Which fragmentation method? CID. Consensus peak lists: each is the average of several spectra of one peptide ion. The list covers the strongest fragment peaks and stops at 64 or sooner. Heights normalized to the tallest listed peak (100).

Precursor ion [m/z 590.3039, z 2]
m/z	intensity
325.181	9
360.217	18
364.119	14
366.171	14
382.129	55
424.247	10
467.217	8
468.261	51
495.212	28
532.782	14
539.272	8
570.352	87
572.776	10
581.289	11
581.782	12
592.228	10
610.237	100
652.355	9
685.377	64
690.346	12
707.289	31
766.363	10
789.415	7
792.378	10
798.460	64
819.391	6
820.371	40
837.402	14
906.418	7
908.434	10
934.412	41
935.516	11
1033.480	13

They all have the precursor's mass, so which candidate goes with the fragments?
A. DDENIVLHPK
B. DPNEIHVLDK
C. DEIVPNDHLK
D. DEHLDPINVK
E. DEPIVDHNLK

Choice D, DEHLDPINVK. Ion types: b and y; matched: 2 for A, 2 for B, 4 for C, 14 for D and 4 for E.

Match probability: 0.99
Peak annotations:
360.217: y3
570.352: y5
685.377: y6
798.460: y7
935.516: y8
468.261: y8²⁺
532.782: y9²⁺
382.129: b3
495.212: b4
610.237: b5
707.289: b6
820.371: b7
934.412: b8
1033.480: b9
364.119: b3-H2O
592.228: b5-H2O
467.217: a4
792.378: a7
906.418: a8
581.289: parent-H2O²⁺
581.782: parent-NH3²⁺
325.181: int(PIN)
366.171: int(HLD)
424.247: int(PINV)